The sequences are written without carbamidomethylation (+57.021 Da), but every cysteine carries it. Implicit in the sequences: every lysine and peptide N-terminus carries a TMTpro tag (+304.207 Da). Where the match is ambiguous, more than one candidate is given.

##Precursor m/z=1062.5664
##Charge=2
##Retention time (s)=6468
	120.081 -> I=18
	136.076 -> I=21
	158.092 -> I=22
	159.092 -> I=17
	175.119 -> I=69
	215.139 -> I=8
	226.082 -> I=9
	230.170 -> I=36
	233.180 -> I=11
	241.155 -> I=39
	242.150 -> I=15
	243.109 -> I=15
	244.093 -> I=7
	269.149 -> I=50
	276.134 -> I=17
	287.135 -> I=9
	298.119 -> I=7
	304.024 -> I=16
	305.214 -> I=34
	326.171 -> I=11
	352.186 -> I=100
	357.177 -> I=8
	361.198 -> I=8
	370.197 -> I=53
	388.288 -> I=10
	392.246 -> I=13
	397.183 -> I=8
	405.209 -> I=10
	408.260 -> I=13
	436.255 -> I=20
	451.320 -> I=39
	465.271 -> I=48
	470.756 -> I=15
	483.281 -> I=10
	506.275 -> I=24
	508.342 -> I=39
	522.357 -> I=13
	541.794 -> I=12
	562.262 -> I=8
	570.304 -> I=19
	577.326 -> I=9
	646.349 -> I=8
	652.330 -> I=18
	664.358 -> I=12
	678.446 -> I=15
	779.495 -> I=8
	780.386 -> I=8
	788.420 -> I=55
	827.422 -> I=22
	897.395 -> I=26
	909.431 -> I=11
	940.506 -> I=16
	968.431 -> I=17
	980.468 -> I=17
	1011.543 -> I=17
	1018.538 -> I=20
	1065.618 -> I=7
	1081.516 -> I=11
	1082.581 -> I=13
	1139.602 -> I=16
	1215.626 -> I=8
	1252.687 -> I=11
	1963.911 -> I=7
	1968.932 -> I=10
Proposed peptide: SCETDALINFFAK [fairly high, 90%]
Modifications: only the fixed ones; Elemental formula: C83[13C]14H152N18[15N]4O28S; Theoretical neutral mass: 2123.1218 Da; Explained intensity: 14%; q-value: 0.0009; Measured neutral mass: 2123.118 Da; Stretches of unproven order: C2-D5, I8-F11
Peak annotations: 120.081 -> imm F | 305.214 -> intact tag | 392.246 -> b1 | 451.320 -> y1 | 522.357 -> y2 | 897.395 -> b5 | 968.431 -> b6 | 1081.516 -> b7

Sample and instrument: Sampled organism(s): Rattus norvegicus. Male Wistar rats were fed the direct thyroid toxicant propylthiouracil or the indirect toxicant phenytoin at two doses for 2 or 4 weeks, or 4 weeks plus 2 weeks recovery, with vehicle-diet controls, to study thyroid toxicity by multi-omics. Liver and thyroid proteomes were measured in TMTpro 16-plex mixes, each combining treatment groups, controls and a pooled reference. The runs here are the two fractions of one liver TMT mix. Experimental condition: strain: Wistar (RjHan:WI), male; material: liver; fraction: 1. Digest: trypsin. MS2 spectra: HCD, acquired on Q Exactive HF.